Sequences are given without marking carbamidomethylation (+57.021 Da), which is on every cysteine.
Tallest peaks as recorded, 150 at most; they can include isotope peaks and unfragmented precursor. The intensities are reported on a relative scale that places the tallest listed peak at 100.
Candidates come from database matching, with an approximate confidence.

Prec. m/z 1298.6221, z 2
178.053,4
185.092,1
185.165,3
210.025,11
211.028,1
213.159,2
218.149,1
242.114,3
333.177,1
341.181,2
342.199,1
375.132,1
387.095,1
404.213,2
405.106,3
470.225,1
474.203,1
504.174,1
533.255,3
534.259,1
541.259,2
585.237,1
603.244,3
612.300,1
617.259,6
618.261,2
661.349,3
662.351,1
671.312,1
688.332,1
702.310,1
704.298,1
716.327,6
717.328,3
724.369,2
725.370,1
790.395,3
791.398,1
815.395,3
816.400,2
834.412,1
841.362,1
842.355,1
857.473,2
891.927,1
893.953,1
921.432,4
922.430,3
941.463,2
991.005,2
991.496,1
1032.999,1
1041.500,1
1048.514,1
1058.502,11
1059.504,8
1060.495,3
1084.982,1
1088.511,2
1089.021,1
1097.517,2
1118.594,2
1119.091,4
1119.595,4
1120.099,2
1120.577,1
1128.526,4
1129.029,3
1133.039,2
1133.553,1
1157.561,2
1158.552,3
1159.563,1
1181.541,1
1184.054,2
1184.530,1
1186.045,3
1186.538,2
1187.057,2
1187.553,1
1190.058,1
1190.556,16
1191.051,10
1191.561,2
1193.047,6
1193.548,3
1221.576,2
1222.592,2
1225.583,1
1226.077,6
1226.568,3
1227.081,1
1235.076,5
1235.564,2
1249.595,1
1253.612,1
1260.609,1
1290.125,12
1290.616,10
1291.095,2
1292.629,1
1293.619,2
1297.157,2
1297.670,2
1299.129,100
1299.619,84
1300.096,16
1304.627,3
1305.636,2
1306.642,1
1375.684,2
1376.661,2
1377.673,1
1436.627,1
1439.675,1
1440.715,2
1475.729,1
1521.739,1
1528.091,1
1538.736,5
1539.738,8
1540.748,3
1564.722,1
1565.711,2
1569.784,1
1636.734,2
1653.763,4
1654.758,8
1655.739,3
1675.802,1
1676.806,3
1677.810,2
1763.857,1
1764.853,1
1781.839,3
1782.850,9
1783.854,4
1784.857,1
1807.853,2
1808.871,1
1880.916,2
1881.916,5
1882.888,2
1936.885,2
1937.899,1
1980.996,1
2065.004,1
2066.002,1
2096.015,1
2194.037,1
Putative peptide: VIECDVVKDYAFVHMEKEADAK
Reliability: 99%
Next best: none
Modified residues: only the fixed ones | Molecular formula: C114H178N28O37S2 | Calculated mass: 2595.2349 Da | Source protein: RNA-binding protein 14 (Rbm14, Q8C2Q3) | Location: 105-126 | Protein's organism: Mus musculus | Order taken from the database: V1-I2, C4-D5
Fragment assignments:
ion	m/z
a(2)+	185.17
b(2)+	213.16
y(2)+	218.15
y(3)+	333.18
b(3)+	342.20
int(CDV)	375.13
int(ECD-H2O)	387.10
y(4)+	404.21
int(ECD)	405.11
int(CDVV)	474.20
int(ECDV)	504.17
y(5)+	533.26
y(5)+ M+1	534.26
b(5)+	617.26
b(5)+ M+1	618.26
y(6)+	661.35
y(6)+ M+1	662.35
y(12)++	688.33
b(6)+	716.33
b(6)+ M+1	717.33
y(7)+	790.40
y(7)+ M+1	791.40
b(7)+	815.40
b(7)+ M+1	816.40
y(8)+	921.43
y(8)+ M+1	922.43
b(9)-NH3+	1041.50
b(9)+	1058.50
b(9)+ M+1	1059.50
b(9)+ M+2	1060.50
b(18)-NH3++	1088.51
b(18)-NH3++ M+1	1089.02
y(10)+	1157.56
b(20)-NH3++	1181.54
b(20)++	1190.06
b(10)+	1221.58
b(10)+ M+1	1222.59
b(21)++	1225.58
precursor-NH3++	1290.13
precursor-NH3++ M+1	1290.62
b(11)+	1292.63
b(11)+ M+1	1293.62
y(11)+	1304.63
y(11)+ M+1	1305.64
y(11)+ M+2	1306.64
b(12)+	1439.68
b(13)-NH3+	1521.74
b(13)+	1538.74
b(13)+ M+1	1539.74
b(13)+ M+2	1540.75
y(14)-NH3+	1636.73
y(14)+	1653.76
y(14)+ M+1	1654.76
y(14)+ M+2	1655.74
b(14)+	1675.80
y(15)-H2O+	1763.86
y(15)-H2O+ M+1	1764.85
y(15)+	1781.84
y(16)+	1880.92

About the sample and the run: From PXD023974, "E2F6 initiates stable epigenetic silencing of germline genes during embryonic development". Origin (species): Mus musculus. Sample details: strain: E14TG2a embryonic stem cells; material: nuclear extract; genotype: 3xHA-E2F6 expressing; treatment: anti-HA immunoprecipitation. Measurements were performed with Q Exactive Plus as the instrument.